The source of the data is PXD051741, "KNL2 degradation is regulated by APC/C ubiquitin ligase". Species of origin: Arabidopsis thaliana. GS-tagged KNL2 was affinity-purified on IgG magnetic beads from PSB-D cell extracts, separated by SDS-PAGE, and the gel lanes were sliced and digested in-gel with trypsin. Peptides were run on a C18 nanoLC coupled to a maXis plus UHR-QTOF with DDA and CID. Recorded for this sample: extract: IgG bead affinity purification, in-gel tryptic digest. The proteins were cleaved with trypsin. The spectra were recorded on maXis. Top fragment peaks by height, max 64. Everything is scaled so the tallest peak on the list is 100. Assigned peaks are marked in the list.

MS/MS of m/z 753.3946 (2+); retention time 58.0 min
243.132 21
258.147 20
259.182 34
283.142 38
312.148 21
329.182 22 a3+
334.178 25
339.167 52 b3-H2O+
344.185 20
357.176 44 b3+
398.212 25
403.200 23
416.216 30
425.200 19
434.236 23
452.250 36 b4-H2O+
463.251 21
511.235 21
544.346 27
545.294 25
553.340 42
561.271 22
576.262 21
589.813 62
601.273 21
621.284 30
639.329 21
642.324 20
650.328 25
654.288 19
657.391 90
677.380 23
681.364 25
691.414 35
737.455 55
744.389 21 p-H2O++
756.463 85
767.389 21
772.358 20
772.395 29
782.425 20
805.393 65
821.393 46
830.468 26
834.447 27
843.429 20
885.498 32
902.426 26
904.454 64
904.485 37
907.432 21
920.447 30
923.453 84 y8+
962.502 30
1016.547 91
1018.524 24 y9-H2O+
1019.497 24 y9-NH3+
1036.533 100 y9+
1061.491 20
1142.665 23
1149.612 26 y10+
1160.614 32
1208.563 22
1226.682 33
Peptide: [+42.0106]-VNTILNEEFVASK
Est. probability: 40%